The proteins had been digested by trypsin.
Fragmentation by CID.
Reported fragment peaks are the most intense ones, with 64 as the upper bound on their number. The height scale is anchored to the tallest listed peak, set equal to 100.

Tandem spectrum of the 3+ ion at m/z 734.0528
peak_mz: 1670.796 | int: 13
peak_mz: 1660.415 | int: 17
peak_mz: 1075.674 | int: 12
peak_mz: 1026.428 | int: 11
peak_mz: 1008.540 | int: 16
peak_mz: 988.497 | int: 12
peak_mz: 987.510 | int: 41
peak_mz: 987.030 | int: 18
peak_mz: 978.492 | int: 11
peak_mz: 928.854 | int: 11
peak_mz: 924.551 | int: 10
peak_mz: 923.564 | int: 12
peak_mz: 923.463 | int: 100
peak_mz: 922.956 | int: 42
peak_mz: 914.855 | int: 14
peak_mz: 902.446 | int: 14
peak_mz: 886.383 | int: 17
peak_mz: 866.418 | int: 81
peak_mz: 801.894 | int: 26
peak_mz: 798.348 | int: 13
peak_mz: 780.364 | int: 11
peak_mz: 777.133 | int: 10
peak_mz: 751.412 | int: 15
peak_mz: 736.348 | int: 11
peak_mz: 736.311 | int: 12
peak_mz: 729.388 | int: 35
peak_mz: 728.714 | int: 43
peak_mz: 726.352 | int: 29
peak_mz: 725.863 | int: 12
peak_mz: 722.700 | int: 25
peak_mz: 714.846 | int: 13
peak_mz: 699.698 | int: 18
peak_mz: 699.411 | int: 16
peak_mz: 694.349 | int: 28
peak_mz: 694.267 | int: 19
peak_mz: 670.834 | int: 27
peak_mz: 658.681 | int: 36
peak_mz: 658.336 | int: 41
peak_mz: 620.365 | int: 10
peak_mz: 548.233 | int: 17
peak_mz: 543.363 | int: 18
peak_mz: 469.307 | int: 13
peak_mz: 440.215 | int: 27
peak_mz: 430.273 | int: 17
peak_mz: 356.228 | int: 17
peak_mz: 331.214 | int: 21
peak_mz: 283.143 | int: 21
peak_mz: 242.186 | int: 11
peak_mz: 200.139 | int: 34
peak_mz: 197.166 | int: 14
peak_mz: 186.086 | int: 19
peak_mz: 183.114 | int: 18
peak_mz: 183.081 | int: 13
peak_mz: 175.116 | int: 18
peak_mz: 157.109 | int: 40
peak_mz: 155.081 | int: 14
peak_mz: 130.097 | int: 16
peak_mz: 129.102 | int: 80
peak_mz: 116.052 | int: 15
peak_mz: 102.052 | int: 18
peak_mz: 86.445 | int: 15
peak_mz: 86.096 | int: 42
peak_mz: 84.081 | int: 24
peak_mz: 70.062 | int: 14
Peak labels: 175.116 y1, 331.214 y3, 430.273 y4, 543.363 y5, 694.349 y12^2, 801.894 y14^2, 866.418 y15^2, 922.956 y16^2, 658.336 y17^3, 356.228 b3, 469.307 b4, 699.411 b6, 157.109 y1-H2O, 978.492 y17-NH3^2, 200.139 a2, 70.062 imm. P, 84.081 imm. K-NH3, 86.096 imm. L/I
Best match: NLKIETNPCREETEIVVGR (confidence 0.99)
Modifications: none
Elemental formula: C92H158N28O32S
Calculated monoisotopic mass: 2199.1318 Da
Share of listed intensity explained: 34%
Cleavages seen: 10 of 18
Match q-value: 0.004
Neutral mass: 2199.137 Da
Order taken from the database: N1-L2, P8-E14, V17-G18